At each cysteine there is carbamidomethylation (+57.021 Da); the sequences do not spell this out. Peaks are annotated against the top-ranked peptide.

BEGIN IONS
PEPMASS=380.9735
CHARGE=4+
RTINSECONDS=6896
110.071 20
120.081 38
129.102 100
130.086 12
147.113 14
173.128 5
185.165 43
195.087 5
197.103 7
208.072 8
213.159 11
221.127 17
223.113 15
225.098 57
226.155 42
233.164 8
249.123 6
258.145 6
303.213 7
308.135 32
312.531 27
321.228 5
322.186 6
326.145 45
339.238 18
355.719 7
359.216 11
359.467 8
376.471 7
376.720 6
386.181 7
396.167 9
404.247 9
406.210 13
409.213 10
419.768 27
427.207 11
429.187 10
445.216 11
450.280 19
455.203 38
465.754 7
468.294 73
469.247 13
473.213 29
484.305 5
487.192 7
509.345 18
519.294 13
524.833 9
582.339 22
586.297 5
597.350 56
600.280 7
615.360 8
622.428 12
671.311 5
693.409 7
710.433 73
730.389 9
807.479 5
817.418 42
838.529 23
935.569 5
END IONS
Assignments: 110.071 -> imm(H), 120.081 -> imm(F), 129.102 -> y1-18, 130.086 -> y1-17, 147.113 -> y1, 197.103 -> a2, 221.127 -> internal-TF-28, 225.098 -> b2, 226.155 -> internal-PK, 249.123 -> internal-TF, 303.213 -> y2, 308.135 -> b3-18, 312.531 -> y7(3+), 326.145 -> b3, 339.238 -> internal-LPK, 355.719 -> y5(2+), 359.216 -> y11(4+), 359.467 -> y11(4+) iso1, 376.471 -> precursor-18(4+), 376.720 -> precursor-17(4+), 386.181 -> internal-HTF, 419.768 -> y6(2+), 445.216 -> a4, 450.280 -> y3, 455.203 -> b4-18, 468.294 -> y7(2+), 473.213 -> b4, 524.833 -> y8(2+), 586.297 -> b5, 597.350 -> y4, 693.409 -> y5-17, 710.433 -> y5, 838.529 -> y6
Match: SHTFLPKIFFRK
Assignment confidence: 99%
Formula: C75H113N19O15; Calculated mass: 1519.8664 Da; Precursor mass error: -1.0 ppm; Matched intensity: 71%; Bond coverage: 11 of 11; Precursor neutral mass: 1519.865 Da

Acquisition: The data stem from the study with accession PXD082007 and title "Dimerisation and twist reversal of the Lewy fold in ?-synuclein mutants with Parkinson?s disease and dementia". Origin (species): Homo sapiens. Conditions of this sample: material: brain; extract: sarkosyl-insoluble fraction; clinical group: Parkinson's disease; method: label-free LC-MS/MS, Q Exactive Plus. Peptides were produced with trypsin as the protease. Ion dissociation was performed by HCD.